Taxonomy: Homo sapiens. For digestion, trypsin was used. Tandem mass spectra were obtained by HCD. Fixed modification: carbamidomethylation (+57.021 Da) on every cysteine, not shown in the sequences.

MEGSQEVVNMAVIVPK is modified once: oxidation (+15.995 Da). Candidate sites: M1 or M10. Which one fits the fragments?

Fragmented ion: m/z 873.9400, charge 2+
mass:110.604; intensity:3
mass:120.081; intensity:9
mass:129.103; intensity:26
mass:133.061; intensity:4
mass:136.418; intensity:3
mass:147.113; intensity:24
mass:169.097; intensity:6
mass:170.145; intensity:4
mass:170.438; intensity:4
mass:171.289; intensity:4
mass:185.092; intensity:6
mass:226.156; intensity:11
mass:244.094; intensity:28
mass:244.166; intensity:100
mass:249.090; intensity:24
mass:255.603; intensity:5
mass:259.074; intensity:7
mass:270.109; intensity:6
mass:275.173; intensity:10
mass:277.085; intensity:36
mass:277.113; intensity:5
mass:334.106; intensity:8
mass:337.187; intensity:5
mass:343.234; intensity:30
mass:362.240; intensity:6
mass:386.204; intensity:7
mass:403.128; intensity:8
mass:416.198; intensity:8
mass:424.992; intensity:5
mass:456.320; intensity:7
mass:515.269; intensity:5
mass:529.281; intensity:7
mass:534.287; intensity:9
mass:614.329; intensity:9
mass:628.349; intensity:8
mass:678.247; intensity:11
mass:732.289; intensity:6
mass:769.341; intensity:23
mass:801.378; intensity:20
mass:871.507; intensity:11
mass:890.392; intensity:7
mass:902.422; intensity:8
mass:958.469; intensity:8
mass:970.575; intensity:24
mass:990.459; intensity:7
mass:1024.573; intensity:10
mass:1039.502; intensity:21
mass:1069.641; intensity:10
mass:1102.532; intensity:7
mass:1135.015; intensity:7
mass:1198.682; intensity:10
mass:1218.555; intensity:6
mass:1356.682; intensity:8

The evidence from b2 at 277.085, y8 at 871.507 and y9 at 970.575 fits M1 and not M10. The modification is on M1: M[Oxidation]EGSQEVVNMAVIVPK.

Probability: 0.99
Peak annotations:
- y2, 244.166
- b2, 277.085
- y3, 343.234
- y1-H2O, 129.103
- y1, 147.113
- y9, 970.575
- a2, 249.090
- y2-H2O, 226.156
- y8, 871.507
- y11, 1198.682
- y10, 1069.641
- b4-H2O, 403.128
- b3, 334.106
- internal VNMA, 416.198
- y4, 456.320
- b2-H2O, 259.074
- b3-CH4SO, 270.109